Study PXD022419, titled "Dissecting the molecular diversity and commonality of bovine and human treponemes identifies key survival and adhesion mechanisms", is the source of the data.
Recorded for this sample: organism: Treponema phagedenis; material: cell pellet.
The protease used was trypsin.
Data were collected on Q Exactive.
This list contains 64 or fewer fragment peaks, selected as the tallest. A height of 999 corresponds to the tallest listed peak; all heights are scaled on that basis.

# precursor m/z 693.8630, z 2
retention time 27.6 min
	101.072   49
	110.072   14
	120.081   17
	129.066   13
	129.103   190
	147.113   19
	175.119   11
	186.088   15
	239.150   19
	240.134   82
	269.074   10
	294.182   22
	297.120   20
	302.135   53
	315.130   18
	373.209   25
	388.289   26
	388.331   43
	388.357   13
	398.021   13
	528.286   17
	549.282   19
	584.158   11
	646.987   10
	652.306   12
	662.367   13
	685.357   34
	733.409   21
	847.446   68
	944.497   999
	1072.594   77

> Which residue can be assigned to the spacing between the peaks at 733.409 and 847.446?
The spacing of 114.037 matches asparagine (N), whose residue mass is 114.043.

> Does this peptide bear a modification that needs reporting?
Yes, modified as follows: carbamidomethylation on C10.

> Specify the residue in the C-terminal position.
Arginine (R).

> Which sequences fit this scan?
1. EGQKPNAITC[+57.0215]LR [99%]

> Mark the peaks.
175.12 [y1]; 549.28 [y4]; 662.37 [y5]; 733.41 [y6]; 847.45 [y7]; 944.50 [y8]; 1072.59 [y9]; 315.13 [b3]; 528.29 [y9-NH3 2+]; 297.12 [b3-H2O]; 186.09 [int(GQ)]; 101.07 [Q immonium]

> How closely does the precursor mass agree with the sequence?
The mass error is +2.1 ppm, as the calculated m/z is 693.8615.